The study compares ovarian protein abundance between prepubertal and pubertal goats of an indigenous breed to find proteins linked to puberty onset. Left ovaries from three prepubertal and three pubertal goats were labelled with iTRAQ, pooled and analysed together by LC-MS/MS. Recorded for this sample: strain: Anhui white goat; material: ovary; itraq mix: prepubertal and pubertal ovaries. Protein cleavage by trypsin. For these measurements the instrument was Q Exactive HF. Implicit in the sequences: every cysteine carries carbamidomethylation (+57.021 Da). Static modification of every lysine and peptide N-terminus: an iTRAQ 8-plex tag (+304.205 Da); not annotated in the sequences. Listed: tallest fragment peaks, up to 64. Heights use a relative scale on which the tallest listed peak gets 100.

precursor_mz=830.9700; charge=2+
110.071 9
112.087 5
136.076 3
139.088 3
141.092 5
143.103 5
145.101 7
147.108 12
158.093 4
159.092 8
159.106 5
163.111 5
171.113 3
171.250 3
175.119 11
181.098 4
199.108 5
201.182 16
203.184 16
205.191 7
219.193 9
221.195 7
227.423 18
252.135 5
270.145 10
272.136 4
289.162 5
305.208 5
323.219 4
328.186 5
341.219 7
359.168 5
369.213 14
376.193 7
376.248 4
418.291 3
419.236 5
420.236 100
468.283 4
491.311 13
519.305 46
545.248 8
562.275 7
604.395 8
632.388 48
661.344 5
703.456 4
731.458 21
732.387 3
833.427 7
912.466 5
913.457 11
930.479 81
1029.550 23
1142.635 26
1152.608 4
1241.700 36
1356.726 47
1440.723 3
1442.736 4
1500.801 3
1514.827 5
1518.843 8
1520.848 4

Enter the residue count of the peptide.
13 amino acid residues.

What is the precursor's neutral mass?
M = (m/z − 1.00728) × 2 = 1659.925 Da.

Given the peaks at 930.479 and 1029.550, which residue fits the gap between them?
The spacing comes out at 99.071. That corresponds to valine (V), residue mass 99.068.

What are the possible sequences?
DVLVPTAVWSGGR (secure, 99%)

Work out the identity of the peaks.
imm. R-17 112.087; y1-17 158.093; imm. W 159.092; internal AV 171.113; y1 175.119; internal PT-18 181.098; internal PT 199.108; internal PTA-18 252.135; internal PTA 270.145; y3-17 272.136; y3 289.162; y4-17 359.168; internal VPTA 369.213; y4 376.193; b1 420.236; a2 491.311; b2 519.305; y5-17 545.248; y5 562.275; a3 604.395; b3 632.388; y6 661.344; b4 731.458; y7 732.387; y8 833.427; y9-18 912.466; y9-17 913.457; y9 930.479; y10 1029.550; y11 1142.635; y12 1241.700

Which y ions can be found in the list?
y1, y3, y4, y5, y6, y7, y8, y9, y10, y11 and y12.

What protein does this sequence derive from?
Gastric triacylglycerol lipase (A0A8C2PKQ9), residues 207 to 219.

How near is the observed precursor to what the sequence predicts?
A theoretical m/z of 830.9698 puts the error at +0.2 ppm.